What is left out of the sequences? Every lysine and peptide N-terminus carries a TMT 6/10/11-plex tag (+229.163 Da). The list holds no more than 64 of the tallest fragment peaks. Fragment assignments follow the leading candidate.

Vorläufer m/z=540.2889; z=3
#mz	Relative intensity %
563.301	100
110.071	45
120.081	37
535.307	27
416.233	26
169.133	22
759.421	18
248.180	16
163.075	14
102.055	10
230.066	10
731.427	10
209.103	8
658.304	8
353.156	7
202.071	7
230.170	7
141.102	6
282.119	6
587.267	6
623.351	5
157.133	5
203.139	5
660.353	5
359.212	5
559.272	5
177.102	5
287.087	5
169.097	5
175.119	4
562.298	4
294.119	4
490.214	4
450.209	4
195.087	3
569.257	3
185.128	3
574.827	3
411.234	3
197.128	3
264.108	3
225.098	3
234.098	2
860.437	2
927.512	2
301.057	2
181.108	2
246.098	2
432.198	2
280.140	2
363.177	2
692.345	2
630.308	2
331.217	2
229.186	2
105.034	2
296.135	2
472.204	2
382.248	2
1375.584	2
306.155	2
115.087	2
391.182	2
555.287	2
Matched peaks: [(203.139, "y2 +LA"), (411.234, "y4 +HA"), (555.287, "y6 +GS"), (692.345, "y7 +H"), (860.437, "y9 +PA"), (359.212, "b1 +E"), (416.233, "b2 +G"), (563.301, "b3 +F"), (660.353, "b4 +P"), (759.421, "b5 +V"), (927.512, "b7 +PA"), (185.128, "y2-H2O"), (331.217, "a1"), (535.307, "a3"), (731.427, "a5"), (141.102, "int. PA-CO"), (169.097, "int. PA"), (169.133, "int. PV-CO"), (181.108, "int. AH-CO"), (195.087, "int. HG"), (197.128, "int. PV"), (209.103, "int. AH"), (225.098, "int. SH"), (264.108, "int. HGS-H2O"), (282.119, "int. HGS"), (296.135, "int. SHA"), (306.155, "int. PAH"), (353.156, "int. AHGS"), (363.177, "int. PAHG"), (450.209, "int. PAHGS"), (587.267, "int. PAHGSH"), (102.055, "imm E"), (110.071, "imm H"), (120.081, "imm F"), (230.170, "cleaved tag")]
Likeliest peptide: EGFPVPAHGSHALA
Confidence: 0.99
Calculated monoisotopic mass: 1617.8466 Da | Precursor mass error: -1.1 ppm | Backbone bonds with an ion: 9 of 13 | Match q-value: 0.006 | Source protein: Copper chaperone PCu(A)C (D1114_16400, A0AAX1UHT2) | Location: 89-102 | Species: Cereibacter sphaeroides | Neutral mass: 1617.845 Da | Residues the ladder does not order: P6-A7, G9-S10, H11-A12, L13-A14

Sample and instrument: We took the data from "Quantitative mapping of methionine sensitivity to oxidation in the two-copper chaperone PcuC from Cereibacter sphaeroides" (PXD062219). The origin of the sample is Cereibacter sphaeroides. Conditions of this sample: material: purified recombinant protein (PcuC). Proteins were subjected to digestion with trypsin. Acquired on Q Exactive.